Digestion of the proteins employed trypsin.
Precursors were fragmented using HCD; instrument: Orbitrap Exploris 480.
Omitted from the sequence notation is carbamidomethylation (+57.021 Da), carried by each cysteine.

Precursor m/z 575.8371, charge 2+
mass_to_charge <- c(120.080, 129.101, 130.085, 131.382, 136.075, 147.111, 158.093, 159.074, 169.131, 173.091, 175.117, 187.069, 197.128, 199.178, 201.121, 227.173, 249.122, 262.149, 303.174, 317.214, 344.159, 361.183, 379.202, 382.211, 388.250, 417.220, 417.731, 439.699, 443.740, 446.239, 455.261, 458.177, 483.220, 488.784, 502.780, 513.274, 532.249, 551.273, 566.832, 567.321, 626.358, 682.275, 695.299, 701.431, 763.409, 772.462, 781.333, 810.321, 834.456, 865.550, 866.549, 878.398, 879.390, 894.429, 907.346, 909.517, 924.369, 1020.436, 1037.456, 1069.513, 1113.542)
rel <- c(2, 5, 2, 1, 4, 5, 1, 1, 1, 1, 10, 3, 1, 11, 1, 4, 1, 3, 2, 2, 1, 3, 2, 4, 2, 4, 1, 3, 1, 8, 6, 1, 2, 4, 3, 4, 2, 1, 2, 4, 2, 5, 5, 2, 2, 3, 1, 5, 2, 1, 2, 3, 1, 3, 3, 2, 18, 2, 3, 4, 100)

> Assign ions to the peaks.
- y1-H2O, 129.101
- y1-NH3, 130.085
- y1, 147.111
- y3, 317.214
- b6²⁺, 382.211
- y4, 388.250
- b7²⁺, 417.731
- b8²⁺, 446.239
- y9-H2O²⁺, 488.784
- b9²⁺, 502.780
- b4, 513.274
- precursor-H2O²⁺, 566.832
- precursor-NH3²⁺, 567.321
- b5, 626.358
- b6, 763.409
- b7, 834.456

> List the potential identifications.
RLQDLHAGLK
Probability correct: 98%

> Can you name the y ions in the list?
y1, y3 and y4.

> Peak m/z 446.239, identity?
m/z 446.239 corresponds to b8²⁺, i.e. the first 8 residues (RLQDLHAG), charge 2+.

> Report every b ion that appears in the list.
b4, b5, b6, b7, b8 and b9.

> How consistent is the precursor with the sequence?
theoretical_mz=575.8382; error=-1.9 ppm.